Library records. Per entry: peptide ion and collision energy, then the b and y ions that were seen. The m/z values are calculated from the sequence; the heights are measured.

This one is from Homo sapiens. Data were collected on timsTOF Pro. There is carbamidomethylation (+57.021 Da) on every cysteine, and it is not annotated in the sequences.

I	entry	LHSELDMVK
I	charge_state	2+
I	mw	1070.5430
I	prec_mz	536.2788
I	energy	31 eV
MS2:
251.150:0.645 b2
377.222:0.422 y3
467.225:0.385 b4
492.249:0.398 y4
605.333:0.711 y5
695.336:0.416 b6
734.375:0.470 y6
821.407:1.000 y7
826.376:0.398 b7
958.466:0.530 y8
END

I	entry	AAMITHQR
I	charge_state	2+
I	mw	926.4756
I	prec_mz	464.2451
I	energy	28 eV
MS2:
274.122:0.525 b3
440.236:0.544 y3
541.284:1.000 y4
654.368:0.450 y5
785.409:0.756 y6
856.446:0.737 y7
END

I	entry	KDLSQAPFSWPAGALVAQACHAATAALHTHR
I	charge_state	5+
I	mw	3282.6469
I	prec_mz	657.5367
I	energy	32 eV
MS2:
370.701:0.564 b7++
444.245:0.335 b4
550.284:0.450 y4
643.341:0.537 b6
663.369:0.517 y5
673.331:0.409 y12++
734.406:0.510 y6
785.407:0.289 b15++
857.931:0.577 y16++
906.490:0.577 y8
914.473:1.000 y17++
974.494:0.456 b9
977.528:0.564 y9
1014.021:0.315 y20++
1048.565:0.543 y10
END

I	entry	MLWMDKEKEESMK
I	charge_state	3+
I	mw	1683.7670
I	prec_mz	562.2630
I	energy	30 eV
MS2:
278.153:0.280 y2
365.185:0.235 y3
504.755:0.344 y8++
562.269:0.331 y9++
623.271:0.199 y5
627.789:1.000 y10++
720.828:0.684 y11++
751.365:0.070 y6
777.371:0.272 y12++
880.408:0.025 y7
1008.503:0.115 y8
1123.530:0.031 y9
END

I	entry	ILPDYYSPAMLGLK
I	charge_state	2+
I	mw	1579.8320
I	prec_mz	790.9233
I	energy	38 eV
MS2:
317.218:0.614 y3
430.302:0.627 y4
561.343:0.288 y5
729.433:0.340 y7
816.465:1.000 y8
979.528:0.072 y9
1142.591:0.399 y10
1257.618:0.288 y11
1354.671:0.471 y12
END